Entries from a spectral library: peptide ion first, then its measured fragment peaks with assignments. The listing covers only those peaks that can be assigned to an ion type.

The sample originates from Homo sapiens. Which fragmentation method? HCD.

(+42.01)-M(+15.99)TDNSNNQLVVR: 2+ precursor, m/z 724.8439
190.053 = 999 [b1]
274.187 = 985 [y2]
373.257 = 781 [y3]
175.119 = 718 [y1]
1259.637 = 648 [y11]
1043.559 = 555 [y9]
929.510 = 527 [y8]
486.341 = 521 [y4]
728.442 = 356 [y6]
842.488 = 343 [y7]
614.397 = 206 [y5]
1026.531 = 197 [y9-NH3]
1242.607 = 181 [y11-NH3]
331.124 = 115 [TDN internal]
388.118 = 109 [b3-H2O]
963.359 = 93 [b8]
1158.579 = 89 [y10]
162.058 = 87 [a1]
825.463 = 80 [y7-NH3]
502.155 = 74 [b4-H2O]
607.201 = 70 [b5]
1076.422 = 64 [b9]
630.318 = 64 [y11++]
217.082 = 64 [TD internal]
513.772 = 62 [y9-NH3++]
418.156 = 61 [TDNS internal]
291.100 = 56 [b2]
158.093 = 32 [y1-NH3]
Estimated confidence: 99%

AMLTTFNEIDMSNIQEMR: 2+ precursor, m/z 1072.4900
1123.483 = 999 [y9]
1008.460 = 786 [y8]
1236.565 = 479 [y10]
1479.657 = 435 [y12]
877.419 = 408 [y7]
203.085 = 405 [b2]
1626.735 = 402 [y13]
1365.606 = 352 [y11]
175.119 = 243 [y1]
175.090 = 236 [a2]
1727.763 = 234 [y14]
306.159 = 145 [y2]
563.257 = 142 [y4]
790.391 = 99 [y6]
500.252 = 83 [b5-H2O]
435.200 = 78 [y3]
215.138 = 54 [LT internal]
249.124 = 54 [TF internal]
Estimated confidence: 99%

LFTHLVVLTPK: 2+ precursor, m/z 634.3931
244.166 = 999 [y2]
129.102 = 730 [y1-H2O]
120.081 = 609 [imm(F)]
110.072 = 414 [imm(H)]
233.165 = 381 [a2]
147.113 = 323 [y1]
226.155 = 284 [y2-H2O]
239.114 = 280 [TH internal]
656.440 = 245 [y6]
352.198 = 231 [THL internal]
769.519 = 230 [y7]
345.215 = 221 [y3]
711.420 = 210 [b6]
251.151 = 195 [HL internal]
612.353 = 194 [b5]
171.112 = 171 [TP-CO internal]
130.087 = 169 [y1-NH3]
1007.617 = 145 [y9]
261.159 = 142 [b2]
751.506 = 135 [y7-H2O]
499.269 = 134 [b4]
584.358 = 132 [a5]
453.793 = 124 [y8++]
810.479 = 123 [b7]
451.265 = 118 [THLV internal]
197.128 = 116 [LT-H2O internal]
223.155 = 115 [HL-CO internal]
557.364 = 114 [y5]
181.097 = 113 [TP-H2O internal]
440.288 = 99 [y4-H2O]
444.787 = 70 [y8-H2O++]
221.103 = 69 [TH-H2O internal]
215.139 = 68 [LT internal]
504.820 = 66 [y9++ isotope]
211.120 = 65 [TH-CO internal]
495.314 = 64 [y9-H2O++]
199.108 = 59 [TP internal]
638.427 = 53 [y6-H2O]
504.315 = 52 [y9++]
187.145 = 52 [LT-CO internal]
Estimated confidence: 99%